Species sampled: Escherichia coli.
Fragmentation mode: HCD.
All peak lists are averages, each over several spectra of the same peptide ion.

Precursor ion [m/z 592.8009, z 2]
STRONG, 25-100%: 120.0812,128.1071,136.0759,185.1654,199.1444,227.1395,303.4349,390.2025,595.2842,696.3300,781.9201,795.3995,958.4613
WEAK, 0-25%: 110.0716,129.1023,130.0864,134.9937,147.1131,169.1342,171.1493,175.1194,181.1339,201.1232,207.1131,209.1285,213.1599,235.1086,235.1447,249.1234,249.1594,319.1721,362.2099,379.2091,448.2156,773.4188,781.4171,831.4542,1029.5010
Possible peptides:
#1 [+42.0106]-LAYVTFESGR (99%)
Mods: acetylation on the N-terminus
Molecular formula: C54H81N13O17
Matched intensity: 70%
Cleavages seen: 8 of 9
From protein: Tol-Pal system protein TolB (tolB, P0A855)
Species: Escherichia coli
Labelled peaks: [(175.1194, "y1"), (319.1721, "y3"), (448.2156, "y4"), (595.2842, "y5"), (696.3300, "y6"), (795.3995, "y7"), (958.4613, "y8"), (1029.5010, "y9"), (227.1395, "b2"), (390.2025, "b3"), (209.1285, "b2-H2O"), (128.1071, "a1"), (199.1444, "a2"), (362.2099, "a3"), (201.1232, "internal VT"), (207.1131, "internal AY-CO"), (235.1086, "internal AY"), (249.1234, "internal TF"), (120.0812, "imm F"), (136.0759, "imm Y")]